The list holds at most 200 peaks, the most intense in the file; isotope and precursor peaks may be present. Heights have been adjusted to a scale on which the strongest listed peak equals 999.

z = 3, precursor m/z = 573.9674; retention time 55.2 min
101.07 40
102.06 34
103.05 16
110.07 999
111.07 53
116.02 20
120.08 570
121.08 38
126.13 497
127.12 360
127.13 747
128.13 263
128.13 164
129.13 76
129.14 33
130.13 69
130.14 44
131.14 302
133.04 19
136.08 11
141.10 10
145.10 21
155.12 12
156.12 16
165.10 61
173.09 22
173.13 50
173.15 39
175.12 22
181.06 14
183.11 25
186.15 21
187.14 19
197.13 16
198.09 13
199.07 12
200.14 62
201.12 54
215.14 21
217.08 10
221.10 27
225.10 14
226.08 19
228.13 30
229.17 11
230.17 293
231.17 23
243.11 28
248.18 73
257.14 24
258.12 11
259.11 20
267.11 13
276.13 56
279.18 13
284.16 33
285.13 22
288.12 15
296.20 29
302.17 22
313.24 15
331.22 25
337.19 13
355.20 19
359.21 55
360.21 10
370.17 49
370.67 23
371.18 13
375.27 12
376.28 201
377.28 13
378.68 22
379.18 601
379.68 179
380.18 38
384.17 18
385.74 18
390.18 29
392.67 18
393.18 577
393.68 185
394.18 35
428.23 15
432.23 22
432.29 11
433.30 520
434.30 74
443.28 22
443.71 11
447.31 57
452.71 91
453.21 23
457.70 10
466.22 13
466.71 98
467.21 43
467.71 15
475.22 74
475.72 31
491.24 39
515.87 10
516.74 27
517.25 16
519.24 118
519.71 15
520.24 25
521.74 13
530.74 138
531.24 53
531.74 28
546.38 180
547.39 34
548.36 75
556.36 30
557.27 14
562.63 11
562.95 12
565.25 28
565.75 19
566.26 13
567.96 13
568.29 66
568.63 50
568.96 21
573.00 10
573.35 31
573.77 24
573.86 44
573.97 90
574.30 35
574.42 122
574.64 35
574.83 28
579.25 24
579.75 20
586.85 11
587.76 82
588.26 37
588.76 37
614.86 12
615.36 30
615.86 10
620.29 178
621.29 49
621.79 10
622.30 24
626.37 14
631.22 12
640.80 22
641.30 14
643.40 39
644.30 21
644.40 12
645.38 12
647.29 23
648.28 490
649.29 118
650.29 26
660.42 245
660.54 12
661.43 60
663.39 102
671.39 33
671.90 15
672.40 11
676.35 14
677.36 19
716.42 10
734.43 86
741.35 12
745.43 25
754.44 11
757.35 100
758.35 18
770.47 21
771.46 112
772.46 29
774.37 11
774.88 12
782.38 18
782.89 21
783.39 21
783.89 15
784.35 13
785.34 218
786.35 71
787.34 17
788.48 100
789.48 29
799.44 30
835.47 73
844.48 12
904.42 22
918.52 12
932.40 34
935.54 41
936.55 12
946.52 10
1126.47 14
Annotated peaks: 101.07 [immonium Q]; 102.06 [immonium E]; 110.07 [immonium H]; 111.07 [immonium H isotope]; 120.08 [immonium F]; 121.08 [immonium F isotope]; 126.13 [reporter]; 127.12 [reporter]; 127.13 [reporter]; 128.13 [reporter]; 128.13 [reporter]; 129.13 [reporter]; 129.14 [reporter]; 130.13 [reporter]; 130.14 [reporter]; 131.14 [reporter]; 133.04 [immonium C(cam)]; 200.14 [int NL-CO]; 228.13 [int NL]; 230.17 [intact tag]; 231.17 [intact tag isotope]; 243.11 [int QN]; 257.14 [int HF-CO]; 267.11 [int EH]; 276.13 [int FQ]; 285.13 [int HF]; 331.22 [a(1)]; 359.21 [b(1)]; 360.21 [b(1) isotope]; 376.28 [y(1)]; 377.28 [y(1) isotope]; 384.17 [b(4)-H2O++]; 390.18 [int FQN]; 393.18 [b(4)++]; 393.68 [b(4)++ isotope]; 394.18 [b(4)++ 2nd isotope]; 433.30 [y(2)]; 434.30 [y(2) isotope]; 457.70 [b(5)-H2O++]; 466.71 [b(5)++]; 467.21 [b(5)++ isotope]; 467.71 [b(5)++ 2nd isotope]; 491.24 [a(2)]; 519.24 [b(2)]; 520.24 [b(2) isotope]; 521.74 [b(6)-H2O++]; 530.74 [b(6)++]; 531.24 [b(6)++ isotope]; 531.74 [b(6)++ 2nd isotope]; 546.38 [y(3)]; 547.39 [y(3) isotope]; 567.96 [precursor-H2O+++]; 568.29 [precursor-NH3+++]; 568.63 [precursor-NH3+++ isotope]; 568.96 [precursor-NH3+++ 2nd isotope]; 573.97 [precursor+++]; 574.30 [precursor+++ isotope]; 574.64 [precursor+++ 2nd isotope]; 579.25 [b(7)-NH3++]; 579.75 [b(7)-NH3++ isotope]; 587.76 [b(7)++]; 588.26 [b(7)++ isotope]; 588.76 [b(7)++ 2nd isotope]; 620.29 [a(3)]; 621.29 [a(3) isotope]; 622.30 [a(3) 2nd isotope]; 643.40 [y(4)-NH3]; 644.30 [b(8)++]; 644.40 [y(4)-NH3 isotope]; 648.28 [b(3)]; 649.29 [b(3) isotope]; 650.29 [b(3) 2nd isotope]; 660.42 [y(4)]; 661.43 [y(4) isotope]; 757.35 [a(4)]; 758.35 [a(4) isotope]; 771.46 [y(5)-NH3]; 772.46 [y(5)-NH3 isotope]; 785.34 [b(4)]; 786.35 [b(4) isotope]; 787.34 [b(4) 2nd isotope]; 788.48 [y(5)]; 789.48 [y(5) isotope]; 904.42 [a(5)]; 918.52 [y(6)-NH3]; 932.40 [b(5)]; 935.54 [y(6)]; 936.55 [y(6) isotope]
Possible sequences:
- [TMT6plex]-EC[Carbamidomethyl]EHFQNLGK[TMT6plex] - very strong, 99%
Monoisotopic mass: 1718.8816 Da
Explained intensity: 74%
Bonds covered: 9 of 9
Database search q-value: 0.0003
Protein match: Afamin (AFM, A0A8I3NCZ8)
Position in protein: 415-424
Species: Canis lupus
Precursor neutral mass: 1718.880 Da
Order taken from the database: none

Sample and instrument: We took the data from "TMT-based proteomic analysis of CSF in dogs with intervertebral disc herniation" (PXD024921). The sample comes from Canis lupus familiaris. The study profiles cerebrospinal fluid proteins in dogs with intervertebral disc herniation and in healthy control dogs, to find disease-related proteins and pathways. Nine affected and six healthy dogs were labelled with TMT 10-plex across two multiplexed experiments, each including a pooled internal standard. Metabolomics was done separately. The sample: material: cerebrospinal fluid; multiplexed groups: intervertebral disc herniation and healthy control, with pooled internal standard. Digestion was done with trypsin. Spectrometer: Q Exactive Plus.